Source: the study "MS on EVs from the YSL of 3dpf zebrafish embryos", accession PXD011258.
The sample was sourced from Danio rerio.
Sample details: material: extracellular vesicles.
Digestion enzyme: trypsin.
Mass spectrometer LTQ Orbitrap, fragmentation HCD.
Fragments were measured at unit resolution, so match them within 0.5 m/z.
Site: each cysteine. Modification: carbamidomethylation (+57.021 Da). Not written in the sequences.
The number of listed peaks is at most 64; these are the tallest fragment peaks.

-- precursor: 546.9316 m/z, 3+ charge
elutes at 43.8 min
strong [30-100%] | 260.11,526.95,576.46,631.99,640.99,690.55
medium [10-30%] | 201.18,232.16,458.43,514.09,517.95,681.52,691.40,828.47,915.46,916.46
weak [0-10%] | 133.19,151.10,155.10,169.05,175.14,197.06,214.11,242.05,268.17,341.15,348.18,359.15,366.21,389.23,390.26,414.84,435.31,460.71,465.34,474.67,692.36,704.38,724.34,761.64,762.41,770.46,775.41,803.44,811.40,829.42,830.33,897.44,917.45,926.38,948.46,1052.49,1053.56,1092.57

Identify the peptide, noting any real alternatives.
1. [Acetyl]-GCVEVHSHNAAFIR - fairly confident, 85%

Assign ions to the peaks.
ion	m/z
y1	175.14
a2	232.16
b2-H2O	242.05
b2	260.11
b3	359.15
y7^2	414.84
y3	435.31
y8^2	458.43
y12^3	460.71
b8^2	474.67
y13^3	514.09
y9-H2O^2	517.95
y9^2	526.95
y10^2	576.46
y11-H2O^2	631.99
y11^2	640.99
y12-H2O^2	681.52
y12^2	690.55
y6	691.40
y6+i	692.36
b6	724.34
y13^2	770.46
b7	811.40
y7	828.47
y7+i	829.42
y8	915.46
y8+i	916.46
b8	948.46
y9	1052.49
y9+i	1053.56

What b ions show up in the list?
b2, b3, b6, b7 and b8.

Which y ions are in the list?
y1, y3, y6, y7, y8, y9, y10, y11, y12 and y13.

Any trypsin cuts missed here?
No missed cleavages.

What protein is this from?
Vitellogenin 2 (vtg2, Q1MTC4), residues 983 to 996; number of other genes with the same peptide: 5.